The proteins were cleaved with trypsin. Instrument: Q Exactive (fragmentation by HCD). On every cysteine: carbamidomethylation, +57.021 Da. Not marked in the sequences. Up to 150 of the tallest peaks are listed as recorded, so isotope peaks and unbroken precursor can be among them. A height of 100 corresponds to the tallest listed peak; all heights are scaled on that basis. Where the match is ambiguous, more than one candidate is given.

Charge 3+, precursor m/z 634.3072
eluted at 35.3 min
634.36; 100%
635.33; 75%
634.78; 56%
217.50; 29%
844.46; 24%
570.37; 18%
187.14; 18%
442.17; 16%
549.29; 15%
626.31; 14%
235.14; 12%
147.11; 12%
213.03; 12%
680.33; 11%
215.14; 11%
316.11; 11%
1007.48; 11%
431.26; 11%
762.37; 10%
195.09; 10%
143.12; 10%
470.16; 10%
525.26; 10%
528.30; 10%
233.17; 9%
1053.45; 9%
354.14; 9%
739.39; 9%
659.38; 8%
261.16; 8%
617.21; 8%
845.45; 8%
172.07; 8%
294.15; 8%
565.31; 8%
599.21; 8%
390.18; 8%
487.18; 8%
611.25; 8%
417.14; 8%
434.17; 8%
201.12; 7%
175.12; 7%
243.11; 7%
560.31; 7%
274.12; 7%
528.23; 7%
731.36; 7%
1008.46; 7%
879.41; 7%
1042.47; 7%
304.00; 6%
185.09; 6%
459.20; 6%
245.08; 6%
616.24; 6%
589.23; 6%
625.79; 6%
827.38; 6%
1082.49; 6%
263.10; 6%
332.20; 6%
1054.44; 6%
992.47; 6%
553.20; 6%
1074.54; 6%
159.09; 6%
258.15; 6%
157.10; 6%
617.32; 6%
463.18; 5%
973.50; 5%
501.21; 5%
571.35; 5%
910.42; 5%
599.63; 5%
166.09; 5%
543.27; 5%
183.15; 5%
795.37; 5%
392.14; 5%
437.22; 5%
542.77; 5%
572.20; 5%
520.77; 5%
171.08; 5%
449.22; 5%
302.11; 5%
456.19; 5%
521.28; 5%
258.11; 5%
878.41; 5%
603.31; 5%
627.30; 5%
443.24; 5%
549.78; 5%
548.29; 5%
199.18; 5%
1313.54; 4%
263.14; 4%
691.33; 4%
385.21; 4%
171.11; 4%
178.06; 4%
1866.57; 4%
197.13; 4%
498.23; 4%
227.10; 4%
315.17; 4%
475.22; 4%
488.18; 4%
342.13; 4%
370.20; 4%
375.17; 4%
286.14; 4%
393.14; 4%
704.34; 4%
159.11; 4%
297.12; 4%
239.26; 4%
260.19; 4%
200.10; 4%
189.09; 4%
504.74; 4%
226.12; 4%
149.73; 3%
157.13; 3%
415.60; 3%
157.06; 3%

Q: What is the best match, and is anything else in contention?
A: GHVTGIDM[+15.9949]TEGQVEVANK - firm, 99%

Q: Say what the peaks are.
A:
  147.11 y1
  261.16 y2
  332.20 y3
  431.26 y4
  560.31 y5
  659.38 y6
  844.46 y8
  973.50 y9
  1074.54 y10
  195.09 b2
  294.15 b3
  565.31 b6
  680.33 b7
  827.38 b8
  315.17 y3-NH3
  543.27 y5-NH3
  385.21 y7-H2O(2+)
  795.37 y15-H2O(2+)
  910.42 b9-H2O

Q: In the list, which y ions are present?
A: y1, y2, y3, y4, y5, y6, y8, y9 and y10.

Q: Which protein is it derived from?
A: Arsenite methyltransferase (AS3MT, A0A3Q1N140), residues 96 to 113.

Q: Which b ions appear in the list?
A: b2, b3, b6, b7 and b8.